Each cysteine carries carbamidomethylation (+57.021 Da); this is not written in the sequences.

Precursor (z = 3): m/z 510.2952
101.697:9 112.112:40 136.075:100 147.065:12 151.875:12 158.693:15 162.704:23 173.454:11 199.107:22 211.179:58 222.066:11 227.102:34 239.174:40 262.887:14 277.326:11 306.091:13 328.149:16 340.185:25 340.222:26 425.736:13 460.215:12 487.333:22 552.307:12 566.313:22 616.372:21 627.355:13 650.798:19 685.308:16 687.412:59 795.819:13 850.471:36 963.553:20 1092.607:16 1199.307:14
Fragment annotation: 487.33 y4; 616.37 y5; 687.41 y6; 850.47 y7; 425.74 y7²⁺; 963.55 y8; 1092.61 y9; 239.17 b2; 340.22 b3; 566.31 b5; 211.18 a2; 199.11 int TP; 227.10 int PE; 328.15 int TPE; 340.19 int PEL; 136.08 immonium Y
Peptide: (+26)-VLTPELYAELRAK
Match probability: 0.85
Alternatives: -
Bonds covered: 8 of 12; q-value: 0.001; Taxon: Homo sapiens; Precursor neutral mass: 1527.864 Da

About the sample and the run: Sample origin: Homo sapiens. Sample details: treatment: untreated. Digestion: trypsin. Mass spectrometer: Orbitrap Exploris 240. Fragmentation method: HCD.